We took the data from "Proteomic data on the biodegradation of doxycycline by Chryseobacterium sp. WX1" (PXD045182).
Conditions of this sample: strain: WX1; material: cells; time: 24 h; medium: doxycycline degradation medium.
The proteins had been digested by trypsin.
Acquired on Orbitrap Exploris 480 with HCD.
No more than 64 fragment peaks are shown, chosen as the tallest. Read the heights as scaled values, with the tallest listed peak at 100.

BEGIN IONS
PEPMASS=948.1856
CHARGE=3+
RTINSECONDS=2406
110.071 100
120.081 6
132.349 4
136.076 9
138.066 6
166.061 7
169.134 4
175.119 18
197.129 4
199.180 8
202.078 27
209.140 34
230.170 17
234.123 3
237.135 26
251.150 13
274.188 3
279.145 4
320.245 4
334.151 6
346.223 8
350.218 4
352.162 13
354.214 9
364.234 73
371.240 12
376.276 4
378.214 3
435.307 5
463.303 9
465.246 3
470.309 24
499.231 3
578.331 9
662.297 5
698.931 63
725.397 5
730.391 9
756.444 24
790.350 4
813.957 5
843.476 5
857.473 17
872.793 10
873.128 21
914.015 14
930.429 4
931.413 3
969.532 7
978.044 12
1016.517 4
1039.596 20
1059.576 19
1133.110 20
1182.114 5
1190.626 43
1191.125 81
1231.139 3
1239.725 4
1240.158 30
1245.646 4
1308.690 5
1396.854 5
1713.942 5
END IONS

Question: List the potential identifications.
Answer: ILHVDFYQLSDDK(tmt)PVIMEVPVR, probability 99%

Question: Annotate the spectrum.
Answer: 110.07 Imm-H, 120.08 Imm-F, 136.08 Imm-Y, 169.13 PV-CO internal, 175.12 y1, 197.13 PV internal, 199.18 a2, 209.14 HV-CO internal, 230.17 intact tag, 237.14 HV internal, 251.15 LH internal, 274.19 y2, 346.22 b3-H2O, 350.22 LHV internal, 352.16 HVD internal, 354.21 y3-NH3, 364.23 b3, 371.24 y3, 435.31 a4, 463.30 b4, 465.25 LHVD internal, 470.31 y4, 499.23 HVDF internal, 578.33 b5, 698.93 y10++, 725.40 b6, 730.39 y6, 756.44 y11++, 813.96 y12++, 843.48 y7, 857.47 y13++, 872.79 y20+++, 873.13 y20+++ isotope, 914.02 y14++, 969.53 y15-NH3++, 978.04 y15++, 1016.52 b8, 1039.60 y9, 1059.58 y16++, 1133.11 y17++, 1182.11 y18-NH3++, 1190.63 y18++, 1191.13 y18++ isotope, 1240.16 y19++, 1308.69 y20++, 1396.85 y10, 1713.94 y13